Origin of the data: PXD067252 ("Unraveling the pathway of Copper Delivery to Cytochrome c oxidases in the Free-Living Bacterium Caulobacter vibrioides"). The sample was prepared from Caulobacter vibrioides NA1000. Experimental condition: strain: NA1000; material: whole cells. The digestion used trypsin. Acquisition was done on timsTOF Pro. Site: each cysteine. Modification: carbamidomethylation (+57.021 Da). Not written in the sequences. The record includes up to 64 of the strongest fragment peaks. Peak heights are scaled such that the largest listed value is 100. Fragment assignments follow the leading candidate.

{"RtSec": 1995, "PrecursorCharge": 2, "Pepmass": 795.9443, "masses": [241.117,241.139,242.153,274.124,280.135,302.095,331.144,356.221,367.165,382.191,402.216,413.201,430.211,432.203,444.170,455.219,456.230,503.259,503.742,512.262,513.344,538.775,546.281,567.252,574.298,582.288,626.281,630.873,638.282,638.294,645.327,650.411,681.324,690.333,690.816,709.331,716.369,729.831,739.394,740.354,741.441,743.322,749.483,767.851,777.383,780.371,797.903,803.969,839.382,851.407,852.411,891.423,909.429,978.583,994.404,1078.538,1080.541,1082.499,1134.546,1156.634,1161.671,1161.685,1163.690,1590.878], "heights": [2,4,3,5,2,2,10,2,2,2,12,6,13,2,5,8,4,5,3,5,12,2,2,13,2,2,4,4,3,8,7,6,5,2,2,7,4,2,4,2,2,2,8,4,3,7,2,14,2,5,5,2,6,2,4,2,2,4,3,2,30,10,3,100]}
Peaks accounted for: y4 at 513.34 | y5 +H at 650.41 | y6 +V at 749.48 | y10 at 1161.67 | y11^2+ +V at 630.87 | y13^2+ +CG at 739.39 | b2 +LC at 274.12 | b3 +G at 331.14 | b4 +V at 430.21 | b10 at 1078.54 | a4 at 402.22 | p at 1590.88 | int PSLD at 413.20
Top hit: LCGVPSLDVHPLKR
Chance of being right: 99%
Monoisotopic mass: 1589.8712 Da
Mass error: +1.8 ppm
Backbone bonds with an ion: 7 of 13
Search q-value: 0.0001